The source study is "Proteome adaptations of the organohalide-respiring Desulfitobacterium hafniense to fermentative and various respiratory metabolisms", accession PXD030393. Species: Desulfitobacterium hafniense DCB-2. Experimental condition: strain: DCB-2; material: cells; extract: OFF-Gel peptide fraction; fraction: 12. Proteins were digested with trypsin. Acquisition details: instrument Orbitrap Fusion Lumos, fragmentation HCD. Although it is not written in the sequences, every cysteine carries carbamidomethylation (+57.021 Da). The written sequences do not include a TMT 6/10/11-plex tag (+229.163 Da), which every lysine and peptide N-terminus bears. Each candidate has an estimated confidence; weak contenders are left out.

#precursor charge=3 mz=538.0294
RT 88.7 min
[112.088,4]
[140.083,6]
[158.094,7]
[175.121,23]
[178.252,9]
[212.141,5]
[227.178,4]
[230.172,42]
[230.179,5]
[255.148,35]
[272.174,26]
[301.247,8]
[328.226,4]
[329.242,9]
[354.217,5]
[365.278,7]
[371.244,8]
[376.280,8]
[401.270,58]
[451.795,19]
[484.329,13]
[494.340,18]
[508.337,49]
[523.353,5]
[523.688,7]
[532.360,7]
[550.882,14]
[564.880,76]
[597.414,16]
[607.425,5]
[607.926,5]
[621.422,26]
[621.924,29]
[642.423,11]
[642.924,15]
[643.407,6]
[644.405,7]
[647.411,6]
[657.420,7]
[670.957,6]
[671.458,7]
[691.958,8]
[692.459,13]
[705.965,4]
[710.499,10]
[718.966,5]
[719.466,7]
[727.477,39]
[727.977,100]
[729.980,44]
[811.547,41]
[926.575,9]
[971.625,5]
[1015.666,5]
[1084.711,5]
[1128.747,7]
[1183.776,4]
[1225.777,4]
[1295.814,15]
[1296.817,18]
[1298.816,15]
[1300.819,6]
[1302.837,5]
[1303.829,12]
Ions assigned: 175.121 is y1 +R, 272.174 is y2 +P, 371.244 is y3 +V, 484.329 is y4 +I, 597.414 is y5 +L, 710.499 is y6 +L, 811.547 is y7 +T, 926.575 is y8 +D, 642.423 is y9(2+) +K, 329.242 is b1 +V, 401.270 is b3(2+) +KD, 451.795 is b4(2+) +T, 1015.666 is b5 +L, 508.337 is b5(2+), 1128.747 is b6 +L, 564.880 is b6(2+), 621.422 is b7(2+) +I, 670.957 is b8(2+) +V, 158.094 is y1-NH3, 255.148 is y2-NH3, 354.217 is y3-NH3, 301.247 is a1, 227.178 is int LL, 328.226 is int TLL, 112.088 is imm(R-NH3), 230.172 is intact tag, 621.924 is b7(2+) isotope, 642.924 is y9(2+) isotope, 671.458 is b8(2+) isotope
Peptide matches: {"VKDTLLIVPR": "firm"}
PTMs: only the fixed ones
Monoisotopic mass: 1611.0489 Da
Bond coverage: 9 of 9
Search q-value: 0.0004
Taxon: Desulfitobacterium hafniense
Residues whose order the peaks leave open: none